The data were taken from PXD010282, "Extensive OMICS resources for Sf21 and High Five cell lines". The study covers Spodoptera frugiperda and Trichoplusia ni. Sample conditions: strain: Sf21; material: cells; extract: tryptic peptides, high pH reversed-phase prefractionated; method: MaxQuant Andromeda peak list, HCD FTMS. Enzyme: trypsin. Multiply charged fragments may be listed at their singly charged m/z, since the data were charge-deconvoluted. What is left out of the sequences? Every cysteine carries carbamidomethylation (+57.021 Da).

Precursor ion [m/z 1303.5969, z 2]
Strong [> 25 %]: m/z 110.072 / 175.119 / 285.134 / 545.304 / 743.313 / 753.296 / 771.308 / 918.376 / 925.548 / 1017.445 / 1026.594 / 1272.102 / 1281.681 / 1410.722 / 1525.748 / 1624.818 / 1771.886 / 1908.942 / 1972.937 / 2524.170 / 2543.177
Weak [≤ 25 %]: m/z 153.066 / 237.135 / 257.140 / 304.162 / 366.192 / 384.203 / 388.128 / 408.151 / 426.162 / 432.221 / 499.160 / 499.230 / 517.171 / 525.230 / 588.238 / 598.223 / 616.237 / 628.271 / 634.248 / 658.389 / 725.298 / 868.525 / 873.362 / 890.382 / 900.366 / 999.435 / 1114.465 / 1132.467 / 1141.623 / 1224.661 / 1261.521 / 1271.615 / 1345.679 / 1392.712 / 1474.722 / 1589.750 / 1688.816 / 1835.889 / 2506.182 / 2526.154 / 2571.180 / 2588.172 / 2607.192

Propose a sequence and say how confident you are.
ESGCTVHFVDEGM[Oxidation]DTGPIILQER
ID confidence: 99%
Other possibilities: n/a

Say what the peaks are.
* 110.072 = imm H
* 175.119 = y1
* 237.135 = int VH
* 257.140 = int HF-CO
* 285.134 = int HF
* 304.162 = y2
* 384.203 = int VHF
* 432.221 = y3
* 499.230 = int HFVD
* 517.171 = b5-H2O
* 545.304 = y4
* 616.237 = b6-H2O
* 634.248 = b6
* 658.389 = y5
* 743.313 = a7
* 753.296 = b7-H2O
* 771.308 = b7
* 868.525 = y7
* 890.382 = a8
* 900.366 = b8-H2O
* 918.376 = b8
* 925.548 = y8
* 999.435 = b9-H2O
* 1017.445 = b9
* 1026.594 = y9
* 1114.465 = b10-H2O
* 1132.467 = b10
* 1141.623 = y10
* 1224.661 = y11-CH4SO
* 1261.521 = b11
* 1281.681 = y12-CH4SO
* 1345.679 = y12
* 1410.722 = y13-CH4SO
* 1474.722 = y13
* 1525.748 = y14-CH4SO
* 1589.750 = y14
* 1624.818 = y15-CH4SO
* 1688.816 = y15
* 1771.886 = y16-CH4SO
* 1835.889 = y16
* 1908.942 = y17-CH4SO
* 1972.937 = y17

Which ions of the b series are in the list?
b6, b7, b8, b9, b10 and b11.